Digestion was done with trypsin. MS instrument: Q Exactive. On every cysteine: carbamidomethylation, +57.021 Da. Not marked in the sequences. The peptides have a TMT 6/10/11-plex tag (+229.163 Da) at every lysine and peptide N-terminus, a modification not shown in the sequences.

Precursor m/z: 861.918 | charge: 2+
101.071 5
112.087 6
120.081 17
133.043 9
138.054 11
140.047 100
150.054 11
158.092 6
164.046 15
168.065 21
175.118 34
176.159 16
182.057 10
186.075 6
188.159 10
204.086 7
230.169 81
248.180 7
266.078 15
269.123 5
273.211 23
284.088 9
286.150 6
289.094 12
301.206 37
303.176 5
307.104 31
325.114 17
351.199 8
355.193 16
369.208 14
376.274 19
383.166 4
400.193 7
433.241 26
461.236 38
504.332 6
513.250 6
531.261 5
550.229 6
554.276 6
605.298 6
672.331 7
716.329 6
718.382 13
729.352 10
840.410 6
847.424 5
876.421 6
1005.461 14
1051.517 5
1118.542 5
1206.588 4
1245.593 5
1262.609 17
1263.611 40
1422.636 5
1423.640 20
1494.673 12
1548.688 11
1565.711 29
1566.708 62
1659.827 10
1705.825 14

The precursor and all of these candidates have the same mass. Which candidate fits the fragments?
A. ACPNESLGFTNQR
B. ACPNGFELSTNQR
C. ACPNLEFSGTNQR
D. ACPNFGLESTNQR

It is B, ACPNGFELSTNQR.

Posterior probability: 90%
Assigned peaks:
  101.071 Imm-Q
  112.087 Imm-R-17
  120.081 Imm-F
  133.043 Imm-C(cam)
  158.092 y_1-17
  175.118 y_1
  230.169 intact tag
  269.123 int(PNG)
  273.211 a_1
  286.150 y_2-17
  301.206 b_1
  303.176 y_2
  400.193 y_3-17
  433.241 a_2
  461.236 b_2
  605.298 y_5
  672.331 b_4
  718.382 y_6
  729.352 b_5
  847.424 y_7
  876.421 b_6
  1005.461 b_7
  1051.517 y_9
  1118.542 b_8
  1262.609 y_11
  1422.636 y_12